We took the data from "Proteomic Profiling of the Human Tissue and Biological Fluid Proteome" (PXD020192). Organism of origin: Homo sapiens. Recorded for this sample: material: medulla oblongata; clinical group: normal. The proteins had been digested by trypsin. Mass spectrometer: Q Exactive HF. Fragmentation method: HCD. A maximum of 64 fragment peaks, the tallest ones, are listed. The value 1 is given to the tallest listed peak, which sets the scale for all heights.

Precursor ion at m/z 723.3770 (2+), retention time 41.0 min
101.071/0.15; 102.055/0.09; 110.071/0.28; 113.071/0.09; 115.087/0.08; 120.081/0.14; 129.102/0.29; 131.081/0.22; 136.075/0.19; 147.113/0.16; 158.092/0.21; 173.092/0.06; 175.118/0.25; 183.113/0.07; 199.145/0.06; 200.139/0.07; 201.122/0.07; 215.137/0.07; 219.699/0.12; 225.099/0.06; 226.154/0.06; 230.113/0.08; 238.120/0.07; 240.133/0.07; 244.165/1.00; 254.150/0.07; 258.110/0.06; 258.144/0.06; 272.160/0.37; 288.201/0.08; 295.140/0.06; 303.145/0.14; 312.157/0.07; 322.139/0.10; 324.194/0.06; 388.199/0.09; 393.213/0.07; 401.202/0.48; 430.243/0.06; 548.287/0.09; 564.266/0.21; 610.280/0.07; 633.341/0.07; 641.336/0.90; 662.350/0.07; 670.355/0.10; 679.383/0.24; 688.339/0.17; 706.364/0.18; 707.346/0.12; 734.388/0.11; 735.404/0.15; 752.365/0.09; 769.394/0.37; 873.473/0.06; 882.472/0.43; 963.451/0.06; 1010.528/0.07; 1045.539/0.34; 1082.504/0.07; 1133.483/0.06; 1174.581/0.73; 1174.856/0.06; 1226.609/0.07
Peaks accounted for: 175.118 y1; 430.243 y4; 641.336 y6; 769.394 y7; 882.472 y8; 1045.539 y9; 1174.581 y10; 272.160 b2; 401.202 b3; 564.266 b4; 158.092 y1-NH3; 752.365 y7-NH3; 254.150 b2-H2O; 131.081 a1; 244.165 a2; 101.071 imm. Q; 102.055 imm. E; 136.075 imm. Y
Peptide candidates: {"[Carbamidomethyl]-TIEYLQPNPASR": "about even"}
Measured neutral mass: 1444.739 Da